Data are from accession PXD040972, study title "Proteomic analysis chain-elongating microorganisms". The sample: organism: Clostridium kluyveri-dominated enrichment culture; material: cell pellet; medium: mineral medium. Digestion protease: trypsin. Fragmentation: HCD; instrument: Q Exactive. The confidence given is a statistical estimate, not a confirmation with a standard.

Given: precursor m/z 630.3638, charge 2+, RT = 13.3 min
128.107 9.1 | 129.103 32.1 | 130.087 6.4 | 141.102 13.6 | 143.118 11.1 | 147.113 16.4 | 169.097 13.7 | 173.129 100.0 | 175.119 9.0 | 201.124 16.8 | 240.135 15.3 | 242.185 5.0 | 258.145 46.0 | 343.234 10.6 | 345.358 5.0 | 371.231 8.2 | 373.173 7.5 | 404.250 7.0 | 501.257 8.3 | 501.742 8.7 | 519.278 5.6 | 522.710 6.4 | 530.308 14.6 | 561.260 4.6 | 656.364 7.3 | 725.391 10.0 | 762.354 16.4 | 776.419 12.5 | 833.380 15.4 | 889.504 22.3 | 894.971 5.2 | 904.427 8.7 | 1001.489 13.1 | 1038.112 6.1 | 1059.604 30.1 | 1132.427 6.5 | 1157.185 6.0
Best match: TVGILKEDKEK (firm, 99%)
Elemental formula: C55H98N14O19
Precursor error: -0.2 ppm
Bond coverage: 7 of 10
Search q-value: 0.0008
Neutral mass: 1258.713 Da
Residues whose order the peaks leave open: T1-V2, K6-E7, K9-E10
Fragment assignments:
128.107 9.1 none | 129.103 32.1 y1-18 | 130.087 6.4 y1-17 | 141.102 13.6 none | 143.118 11.1 none | 147.113 16.4 y1 | 169.097 13.7 none | 173.129 100.0 a2 | 175.119 9.0 none | 201.124 16.8 b2 | 240.135 15.3 b3-18 | 242.185 5.0 internal LK | 258.145 46.0 b3 | 343.234 10.6 a4 | 345.358 5.0 none | 371.231 8.2 b4 | 373.173 7.5 internal KED | 404.250 7.0 y3 | 501.257 8.3 none | 501.742 8.7 none | 519.278 5.6 y4 | 522.710 6.4 none | 530.308 14.6 y9(2+) | 561.260 4.6 none | 656.364 7.3 none | 725.391 10.0 none | 762.354 16.4 none | 776.419 12.5 y6 | 833.380 15.4 none | 889.504 22.3 y7 | 894.971 5.2 none | 904.427 8.7 none | 1001.489 13.1 none | 1038.112 6.1 none | 1059.604 30.1 y9 | 1132.427 6.5 none | 1157.185 6.0 none